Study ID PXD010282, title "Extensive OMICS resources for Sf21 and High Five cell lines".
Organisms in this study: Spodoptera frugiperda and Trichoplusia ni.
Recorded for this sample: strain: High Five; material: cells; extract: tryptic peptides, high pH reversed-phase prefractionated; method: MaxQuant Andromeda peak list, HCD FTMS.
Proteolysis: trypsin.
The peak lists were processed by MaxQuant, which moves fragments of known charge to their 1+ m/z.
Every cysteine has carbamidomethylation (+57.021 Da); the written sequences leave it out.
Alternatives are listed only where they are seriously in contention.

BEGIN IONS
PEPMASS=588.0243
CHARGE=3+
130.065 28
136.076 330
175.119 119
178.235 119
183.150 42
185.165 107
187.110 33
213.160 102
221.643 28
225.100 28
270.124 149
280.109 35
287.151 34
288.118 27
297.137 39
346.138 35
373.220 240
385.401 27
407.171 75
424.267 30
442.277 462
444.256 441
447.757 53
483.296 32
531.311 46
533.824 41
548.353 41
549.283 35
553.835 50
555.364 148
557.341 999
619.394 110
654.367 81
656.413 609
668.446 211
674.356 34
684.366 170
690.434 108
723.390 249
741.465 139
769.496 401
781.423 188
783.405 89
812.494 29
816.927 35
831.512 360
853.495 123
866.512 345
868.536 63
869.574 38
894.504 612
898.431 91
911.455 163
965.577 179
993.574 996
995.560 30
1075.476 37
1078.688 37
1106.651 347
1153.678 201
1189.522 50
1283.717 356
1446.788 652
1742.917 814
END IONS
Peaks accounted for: 557.341 (y5), 993.574 (b9), 894.504 (b8), 656.413 (y6), 444.256 (y4), 769.496 (y7), 1106.651 (b10), 866.512 (a8), 373.220 (y3), 781.423 (b7), 965.577 (a9), 684.366 (b6), 175.119 (y1), 185.165 (int IV-CO), 213.160 (int IV), 447.757 (b8++), 553.835 (b10++), 1078.688 (y10), 187.110 (y3++)
Assignment: LLRDEGPIVLVLAPTR [99%]
PTMs: none
Elemental formula: C80H140N22O22
Precursor mass error: -0.1 ppm
Bonds covered: 9 of 15
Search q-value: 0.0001
Precursor neutral mass: 1761.051 Da
Order not shown by the fragments: L1-G6, P14-T15